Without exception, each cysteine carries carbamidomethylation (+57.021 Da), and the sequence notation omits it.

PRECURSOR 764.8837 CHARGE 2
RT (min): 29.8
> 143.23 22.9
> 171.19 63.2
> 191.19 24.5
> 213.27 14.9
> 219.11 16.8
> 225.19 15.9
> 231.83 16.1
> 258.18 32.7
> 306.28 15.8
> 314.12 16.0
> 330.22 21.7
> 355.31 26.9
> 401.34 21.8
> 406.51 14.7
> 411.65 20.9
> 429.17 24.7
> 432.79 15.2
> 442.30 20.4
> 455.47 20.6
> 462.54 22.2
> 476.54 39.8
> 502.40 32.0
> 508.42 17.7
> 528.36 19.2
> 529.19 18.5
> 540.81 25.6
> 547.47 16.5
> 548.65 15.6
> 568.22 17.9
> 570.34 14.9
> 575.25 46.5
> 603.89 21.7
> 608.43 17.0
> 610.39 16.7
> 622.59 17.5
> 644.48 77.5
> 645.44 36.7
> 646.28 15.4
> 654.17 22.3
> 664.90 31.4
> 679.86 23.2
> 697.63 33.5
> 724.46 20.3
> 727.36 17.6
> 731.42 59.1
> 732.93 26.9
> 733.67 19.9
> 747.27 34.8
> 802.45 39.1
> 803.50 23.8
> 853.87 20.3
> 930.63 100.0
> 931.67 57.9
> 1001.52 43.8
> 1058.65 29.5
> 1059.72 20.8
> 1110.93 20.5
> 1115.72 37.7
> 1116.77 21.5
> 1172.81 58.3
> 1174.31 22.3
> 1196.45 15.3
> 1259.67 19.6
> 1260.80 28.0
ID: VAVSGGGAGAASPAAEEK (confident)
Modifications: none
Formula: C63H105N19O25
Matched intensity: 46%
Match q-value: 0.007
Protein: Large ribosomal subunit protein bL12 (rplL, Q9RST0)
Species: Deinococcus radiodurans
Cleavage: one end was not made by the enzyme
Order not shown by the fragments: V1-A2, G9-A10, A15-K18
Fragment annotation:
- y4, 476.54
- y5, 547.47
- y6, 644.48
- y7, 731.42
- y8, 802.45
- y10, 930.63
- y11, 1001.52
- y12, 1058.65
- y13, 1115.72
- y14, 1172.81
- y15, 1259.67
- b2, 171.19
- b7, 528.36
- b10, 727.36
- a2, 143.23
- y6 M+1, 645.44
- y8 M+1, 803.50
- y10 M+1, 931.67
- y12 M+1, 1059.72
- y13 M+1, 1116.77

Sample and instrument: Proteolysis: trypsin. Dissociation method: HCD. Fragment masses are of low resolution, good to about 0.5 m/z.